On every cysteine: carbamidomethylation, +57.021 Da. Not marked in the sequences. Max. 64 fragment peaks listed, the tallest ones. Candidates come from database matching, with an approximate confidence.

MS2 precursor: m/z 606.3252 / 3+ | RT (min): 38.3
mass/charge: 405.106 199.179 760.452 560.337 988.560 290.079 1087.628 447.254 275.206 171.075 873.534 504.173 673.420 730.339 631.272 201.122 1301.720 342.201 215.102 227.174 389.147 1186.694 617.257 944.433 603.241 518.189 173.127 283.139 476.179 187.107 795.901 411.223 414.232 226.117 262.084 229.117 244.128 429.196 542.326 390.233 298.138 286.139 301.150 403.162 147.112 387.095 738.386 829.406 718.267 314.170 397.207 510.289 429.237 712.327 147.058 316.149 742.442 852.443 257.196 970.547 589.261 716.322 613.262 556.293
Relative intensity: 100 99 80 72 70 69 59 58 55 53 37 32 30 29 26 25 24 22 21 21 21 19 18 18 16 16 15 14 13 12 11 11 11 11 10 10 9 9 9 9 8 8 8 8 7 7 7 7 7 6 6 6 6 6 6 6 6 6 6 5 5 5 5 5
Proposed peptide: no reliable match

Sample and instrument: The sample originates from Flavobacterium johnsoniae UW101. Conditions of this sample: strain: UW101; material: soluble fraction; extract: SDS-PAGE gel bands, trypsin digest. Peptides were produced with trypsin as the protease. MS/MS acquired on Orbitrap Fusion Lumos.